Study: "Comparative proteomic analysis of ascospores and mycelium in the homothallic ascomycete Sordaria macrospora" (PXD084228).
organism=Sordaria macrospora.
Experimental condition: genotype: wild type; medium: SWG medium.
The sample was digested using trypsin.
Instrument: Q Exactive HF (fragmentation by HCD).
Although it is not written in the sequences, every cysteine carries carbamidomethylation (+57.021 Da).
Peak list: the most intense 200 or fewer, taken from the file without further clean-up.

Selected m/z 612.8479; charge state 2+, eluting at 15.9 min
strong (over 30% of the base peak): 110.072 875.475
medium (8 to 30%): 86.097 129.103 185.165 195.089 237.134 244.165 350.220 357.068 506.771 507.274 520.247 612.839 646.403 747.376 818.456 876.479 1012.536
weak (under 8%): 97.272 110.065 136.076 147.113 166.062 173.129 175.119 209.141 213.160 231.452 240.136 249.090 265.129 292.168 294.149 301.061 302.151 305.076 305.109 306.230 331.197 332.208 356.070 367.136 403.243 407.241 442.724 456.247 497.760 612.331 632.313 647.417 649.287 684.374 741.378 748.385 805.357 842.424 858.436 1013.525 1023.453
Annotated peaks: y1 +K (147.113); y2 +P (244.165); y5 +FVR (646.403); y7 +GD (818.456); y8 +G (875.475); y9 +H (1012.536); y9^2 (506.771); b2 +IV (213.160); b3 +H (350.220); b4 +G (407.241); y1-18 (129.103); b3-18 (332.208); a2 (185.165); int HG (195.089); int VH-28 (209.141); int VH (237.134); int HGGD (367.136); int FVR (403.243); imm. L/I (86.097); imm. H (110.072); y9^2 iso1 (507.274); y8 iso1 (876.479)
Candidate peptides:
#1 IVHGGDFVRPK 99%
PTMs: none | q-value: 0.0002 | From protein: Probable acetate kinase (SMACR_04303, A0A8S8ZY34)